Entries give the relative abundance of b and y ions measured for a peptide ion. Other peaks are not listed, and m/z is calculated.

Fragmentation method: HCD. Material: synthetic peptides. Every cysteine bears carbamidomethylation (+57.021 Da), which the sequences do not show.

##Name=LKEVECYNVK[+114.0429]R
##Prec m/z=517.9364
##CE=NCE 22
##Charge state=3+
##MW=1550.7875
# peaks
175.119 -> I=25 "y1"
242.186 -> I=36 "b2"
258.666 -> I=7 "y3^2+"
315.688 -> I=19 "y4^2+"
371.229 -> I=11 "b3"
380.189 -> I=26 "b6^2+"
397.219 -> I=15 "y5^2+"
417.257 -> I=100 "y2"
461.721 -> I=7 "b7^2+"
470.297 -> I=16 "b4"
477.235 -> I=35 "y6^2+"
516.325 -> I=79 "y3"
518.742 -> I=55 "b8^2+"
541.756 -> I=27 "y7^2+"
568.276 -> I=18 "b9^2+"
591.290 -> I=17 "y8^2+"
599.340 -> I=23 "b5"
630.368 -> I=98 "y4"
655.812 -> I=92 "y9^2+"
689.345 -> I=10 "b10^2+"
719.859 -> I=60 "y10^2+"
759.371 -> I=49 "b6"
793.432 -> I=27 "y5"
922.434 -> I=22 "b7"
953.462 -> I=9 "y6"
1036.477 -> I=26 "b8"
//

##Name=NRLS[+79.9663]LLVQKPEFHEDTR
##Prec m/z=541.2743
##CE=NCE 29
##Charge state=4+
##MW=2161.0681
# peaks
175.119 -> I=15 "y1"
271.151 -> I=5 "b2"
276.167 -> I=100 "y2"
329.151 -> I=17 "y5^2+"
391.194 -> I=12 "y3"
402.685 -> I=40 "y6^2+"
429.542 -> I=5 "y10^3+"
462.565 -> I=28 "y11^3+"
500.260 -> I=10 "y12^3+"
515.733 -> I=86 "y8^2+"
520.236 -> I=38 "y4"
579.781 -> I=51 "y9^2+"
591.301 -> I=6 "b14^3+"
629.644 -> I=20 "b15^3+"
643.810 -> I=30 "y10^2+"
657.295 -> I=14 "y5"
663.326 -> I=7 "b16^3+"
664.318 -> I=18 "b5"
679.863 -> I=21 "b11^2+"
693.344 -> I=43 "y11^2+"
777.402 -> I=40 "b6"
804.363 -> I=8 "y6"
876.470 -> I=14 "b7"
1030.459 -> I=44 "y8"
//

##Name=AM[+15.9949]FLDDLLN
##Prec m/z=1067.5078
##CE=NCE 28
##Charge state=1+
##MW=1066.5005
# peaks
219.080 -> I=60 "b2"
246.145 -> I=10 "y2"
366.148 -> I=100 "b3"
479.232 -> I=41 "b4"
594.259 -> I=44 "b5"
709.286 -> I=73 "b6"
822.370 -> I=94 "b7"
849.435 -> I=7 "y7"
935.454 -> I=29 "b8"
//

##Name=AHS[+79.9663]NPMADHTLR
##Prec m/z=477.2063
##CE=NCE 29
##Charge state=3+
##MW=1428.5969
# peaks
175.119 -> I=21 "y1"
209.103 -> I=80 "b2"
263.658 -> I=45 "y4^2+"
288.203 -> I=12 "y2"
294.102 -> I=9 "b5^2+"
321.172 -> I=13 "y5^2+"
356.690 -> I=15 "y6^2+"
359.623 -> I=3 "b6^2+"
389.251 -> I=48 "y3"
422.211 -> I=8 "y7^2+"
470.737 -> I=64 "y8^2+"
490.145 -> I=50 "b4"
526.310 -> I=58 "y4"
527.759 -> I=11 "y9^2+"
587.197 -> I=16 "b5"
611.258 -> I=7 "y10^2+"
641.337 -> I=52 "y5"
712.374 -> I=100 "y6"
718.238 -> I=7 "b6"
843.414 -> I=25 "y7"
904.302 -> I=7 "b8"
940.467 -> I=16 "y8"
//

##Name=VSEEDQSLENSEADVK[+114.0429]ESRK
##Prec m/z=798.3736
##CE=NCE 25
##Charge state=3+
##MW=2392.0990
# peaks
187.108 -> I=30 "b2"
316.150 -> I=5 "b3"
430.751 -> I=4 "y6^2+"
445.193 -> I=13 "b4"
560.220 -> I=13 "b5"
588.304 -> I=4 "y9^2+"
688.278 -> I=8 "b6"
688.842 -> I=21 "y11^2+"
753.363 -> I=40 "y12^2+"
761.426 -> I=6 "y5"
809.905 -> I=44 "y13^2+"
853.421 -> I=100 "y14^2+"
860.495 -> I=7 "y6"
917.451 -> I=48 "y15^2+"
974.964 -> I=95 "y16^2+"
1039.485 -> I=76 "y17^2+"
1104.007 -> I=66 "y18^2+"
1147.523 -> I=73 "y19^2+"
//

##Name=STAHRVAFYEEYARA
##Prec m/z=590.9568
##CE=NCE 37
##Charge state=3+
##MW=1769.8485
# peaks
189.087 -> I=27 "b2"
246.156 -> I=17 "y2"
277.146 -> I=24 "b5^2+"
317.193 -> I=34 "y3"
326.680 -> I=30 "b6^2+"
362.198 -> I=40 "b7^2+"
435.733 -> I=28 "b8^2+"
480.257 -> I=64 "y4"
553.284 -> I=19 "b5"
609.299 -> I=77 "y5"
723.390 -> I=32 "b7"
738.342 -> I=100 "y6"
756.373 -> I=70 "y12^2+"
791.892 -> I=79 "y13^2+"
870.458 -> I=40 "b8"
901.405 -> I=57 "y7"
1048.473 -> I=16 "y8"
1119.510 -> I=16 "y9"
//

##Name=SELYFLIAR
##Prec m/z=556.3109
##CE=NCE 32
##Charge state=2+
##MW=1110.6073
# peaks
175.119 -> I=10 "y1"
217.082 -> I=88 "b2"
246.156 -> I=10 "y2"
310.200 -> I=1 "y5^2+"
330.166 -> I=28 "b3"
359.240 -> I=15 "y3"
472.324 -> I=30 "y4"
493.229 -> I=2 "b4"
619.393 -> I=90 "y5"
640.298 -> I=1 "b5"
782.456 -> I=100 "y6"
895.540 -> I=66 "y7"
//

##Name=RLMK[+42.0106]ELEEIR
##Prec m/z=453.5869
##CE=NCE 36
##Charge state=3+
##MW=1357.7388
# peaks
175.119 -> I=49 "y1"
270.192 -> I=17 "b2"
286.173 -> I=4 "b4^2+"
288.203 -> I=75 "y2"
401.233 -> I=51 "b3"
417.246 -> I=44 "y3"
546.288 -> I=100 "y4"
571.338 -> I=51 "b4"
659.372 -> I=54 "y5"
700.381 -> I=81 "b5"
788.415 -> I=20 "y6"
813.465 -> I=6 "b6"
958.520 -> I=2 "y7"
//

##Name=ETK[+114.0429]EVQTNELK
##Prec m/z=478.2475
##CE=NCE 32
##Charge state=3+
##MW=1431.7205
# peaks
147.113 -> I=21 "y1"
231.098 -> I=3 "b2"
260.197 -> I=29 "y2"
302.669 -> I=1 "y5^2+"
389.239 -> I=8 "y3"
473.235 -> I=6 "b3"
503.282 -> I=30 "y4"
601.822 -> I=5 "y9^2+"
602.278 -> I=4 "b4"
604.330 -> I=100 "y5"
701.346 -> I=4 "b5"
732.389 -> I=38 "y6"
831.457 -> I=10 "y7"
960.500 -> I=5 "y8"
//

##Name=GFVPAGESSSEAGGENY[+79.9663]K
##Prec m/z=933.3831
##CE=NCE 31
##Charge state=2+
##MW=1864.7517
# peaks
147.113 -> I=2 "y1"
205.097 -> I=20 "b2"
304.166 -> I=3 "b3"
390.142 -> I=3 "y2"
504.185 -> I=8 "y3"
690.249 -> I=4 "y5"
733.278 -> I=2 "y14^2+"
747.271 -> I=17 "y6"
781.804 -> I=100 "y15^2+"
818.308 -> I=14 "y7"
831.338 -> I=7 "y16^2+"
947.351 -> I=3 "y8"
1034.383 -> I=12 "y9"
1121.415 -> I=11 "y10"
1208.447 -> I=18 "y11"
1394.511 -> I=13 "y13"
1465.548 -> I=7 "y14"
1562.601 -> I=23 "y15"
//

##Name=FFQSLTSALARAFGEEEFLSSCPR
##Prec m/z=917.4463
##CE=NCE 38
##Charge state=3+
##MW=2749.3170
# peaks
175.119 -> I=82 "y1"
272.172 -> I=74 "y2"
295.144 -> I=84 "b2"
423.203 -> I=32 "b3"
519.234 -> I=37 "y4"
606.266 -> I=87 "y5"
719.350 -> I=58 "y6"
866.419 -> I=47 "y7"
878.410 -> I=53 "y15^2+"
970.470 -> I=32 "y17^2+"
995.461 -> I=58 "y8"
1013.986 -> I=53 "y18^2+"
1064.510 -> I=100 "y19^2+"
1124.504 -> I=32 "y9"
1164.568 -> I=87 "y21^2+"
1310.568 -> I=39 "y11"
1457.637 -> I=45 "y12"
1528.674 -> I=29 "y13"
//